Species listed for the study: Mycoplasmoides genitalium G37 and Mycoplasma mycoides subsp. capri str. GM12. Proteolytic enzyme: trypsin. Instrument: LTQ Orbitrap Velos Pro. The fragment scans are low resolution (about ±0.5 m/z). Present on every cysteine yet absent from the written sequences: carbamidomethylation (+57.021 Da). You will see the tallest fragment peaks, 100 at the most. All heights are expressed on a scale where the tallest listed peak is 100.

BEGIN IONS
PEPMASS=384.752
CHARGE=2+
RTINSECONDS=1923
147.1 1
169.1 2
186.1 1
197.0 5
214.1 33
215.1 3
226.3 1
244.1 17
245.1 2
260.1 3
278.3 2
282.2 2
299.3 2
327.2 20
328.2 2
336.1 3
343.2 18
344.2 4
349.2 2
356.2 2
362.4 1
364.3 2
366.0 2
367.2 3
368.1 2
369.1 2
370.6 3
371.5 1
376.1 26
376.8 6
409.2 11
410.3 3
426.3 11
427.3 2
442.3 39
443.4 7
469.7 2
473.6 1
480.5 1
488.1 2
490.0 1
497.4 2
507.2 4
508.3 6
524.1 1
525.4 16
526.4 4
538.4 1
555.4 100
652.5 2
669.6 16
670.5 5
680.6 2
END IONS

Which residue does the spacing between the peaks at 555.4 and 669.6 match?
Gap of 114.2 observed, consistent with residue mass 114.0 for asparagine (N).

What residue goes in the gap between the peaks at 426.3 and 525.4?
The peaks are 99.1 apart, matching valine (V) with residue mass 99.1.

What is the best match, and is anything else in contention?
VNIVVPK (confidence 0.99)

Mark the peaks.
197.0 (b2-17); 214.1 (b2); 244.1 (y2); 327.2 (b3); 343.2 (y3); 376.1 (precursor-18^2); 409.2 (b4-17); 410.3 (b4-17+i); 426.3 (b4); 427.3 (b4+i); 442.3 (y4); 443.4 (y4+i); 508.3 (b5-17); 525.4 (b5); 526.4 (b5+i); 555.4 (y5); 669.6 (y6); 670.5 (y6+i)

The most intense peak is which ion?
That's y5 at m/z 555.4, in other words the last 5 residues (IVVPK), charge 1+.

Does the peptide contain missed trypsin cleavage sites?
No site was missed.